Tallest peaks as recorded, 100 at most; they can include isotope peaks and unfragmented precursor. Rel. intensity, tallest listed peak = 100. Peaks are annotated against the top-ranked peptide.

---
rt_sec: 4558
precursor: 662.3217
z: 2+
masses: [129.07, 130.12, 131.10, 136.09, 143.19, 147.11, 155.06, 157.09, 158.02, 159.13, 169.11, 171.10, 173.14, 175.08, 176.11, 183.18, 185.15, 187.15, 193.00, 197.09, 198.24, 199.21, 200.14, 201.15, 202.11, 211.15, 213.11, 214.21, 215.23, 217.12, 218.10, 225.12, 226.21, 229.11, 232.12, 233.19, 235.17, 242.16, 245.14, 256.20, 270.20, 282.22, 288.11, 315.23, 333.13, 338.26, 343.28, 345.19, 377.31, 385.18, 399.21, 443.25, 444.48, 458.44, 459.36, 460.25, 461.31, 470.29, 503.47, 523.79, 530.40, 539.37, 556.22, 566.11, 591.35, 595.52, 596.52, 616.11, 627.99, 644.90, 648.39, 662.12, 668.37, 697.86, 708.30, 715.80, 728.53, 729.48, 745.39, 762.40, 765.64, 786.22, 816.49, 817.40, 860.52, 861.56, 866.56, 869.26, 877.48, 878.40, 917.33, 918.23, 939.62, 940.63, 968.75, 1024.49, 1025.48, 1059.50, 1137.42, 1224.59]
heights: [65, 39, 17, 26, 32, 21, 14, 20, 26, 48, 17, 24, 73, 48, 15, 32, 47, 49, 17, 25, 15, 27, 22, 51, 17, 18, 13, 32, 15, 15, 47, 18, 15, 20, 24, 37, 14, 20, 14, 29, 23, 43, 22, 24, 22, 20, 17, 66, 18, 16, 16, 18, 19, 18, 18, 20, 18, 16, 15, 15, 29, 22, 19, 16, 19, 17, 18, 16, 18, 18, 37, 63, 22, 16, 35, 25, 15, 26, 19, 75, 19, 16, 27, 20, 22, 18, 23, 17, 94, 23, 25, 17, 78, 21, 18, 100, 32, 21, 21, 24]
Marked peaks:
175.08 → y1
232.12 → y2
345.19 → y3
460.25 → y4
591.35 → y5
648.39 → y6
762.40 → y7
877.48 → y8
1024.49 → y9
1224.59 → y11
187.15 → b2
214.21 → y2-H2O
443.25 → y4-NH3
745.39 → y7-NH3
169.11 → b2-H2O
282.22 → b3-H2O
159.13 → a2
878.40 → y8 13C
1025.48 → y9 13C
Sequence: VSIFDNGMDIGR
ID confidence: very high, 99%
Precursor error: -0.0 ppm; Intensity explained: 29%; Backbone bonds with an ion: 11 of 11; From protein: CalR5 (MSMEI_4353, I7FQ28); Organism: Mycolicibacterium smegmatis; Neutral mass: 1322.629 Da; Order not shown by the fragments: none

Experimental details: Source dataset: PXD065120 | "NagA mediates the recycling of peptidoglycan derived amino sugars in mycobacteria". Organism: Mycolicibacterium smegmatis. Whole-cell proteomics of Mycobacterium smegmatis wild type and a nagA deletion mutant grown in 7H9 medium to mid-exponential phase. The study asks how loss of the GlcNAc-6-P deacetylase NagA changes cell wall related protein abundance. The sample: material: whole cells; medium: Middlebrook 7H9; time: mid-exponential phase (OD600 0.8); genotype: wild type. Proteolytic enzyme: trypsin. These spectra were measured on Orbitrap Fusion. Low-resolution MS/MS; allow 0.5 m/z on fragment masses.